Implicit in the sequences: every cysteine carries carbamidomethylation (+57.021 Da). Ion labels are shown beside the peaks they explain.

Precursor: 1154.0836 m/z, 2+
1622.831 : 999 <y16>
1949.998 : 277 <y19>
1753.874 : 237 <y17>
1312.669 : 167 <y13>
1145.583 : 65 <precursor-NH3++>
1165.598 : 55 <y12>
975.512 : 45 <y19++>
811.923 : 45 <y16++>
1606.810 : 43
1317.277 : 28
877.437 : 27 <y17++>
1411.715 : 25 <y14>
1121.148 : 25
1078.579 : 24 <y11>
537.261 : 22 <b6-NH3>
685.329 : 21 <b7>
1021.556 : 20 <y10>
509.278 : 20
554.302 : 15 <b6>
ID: QTGAPVMPNVFSGFNGVTASVAR (90%)
Mods: none
Theoretical neutral mass: 2306.1478 Da
Error: +2.1 ppm
Matched intensity: 95%
Bond coverage: 8 of 22
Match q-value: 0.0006
Measured neutral mass: 2306.153 Da
Order not shown by the fragments: Q1-A4, P5-V6, P8-N9, F14-R23

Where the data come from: The sample analysed here came from Arabidopsis thaliana. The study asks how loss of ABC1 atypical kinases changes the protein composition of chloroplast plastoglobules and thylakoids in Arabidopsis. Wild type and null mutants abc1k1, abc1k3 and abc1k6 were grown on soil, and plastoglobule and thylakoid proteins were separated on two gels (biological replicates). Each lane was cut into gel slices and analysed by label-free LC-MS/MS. Sample details: strain: Col-0; time: 2.5 weeks growth; medium: soil, 16 hour photoperiod. Digestion enzyme: trypsin. The instrument was Q Exactive.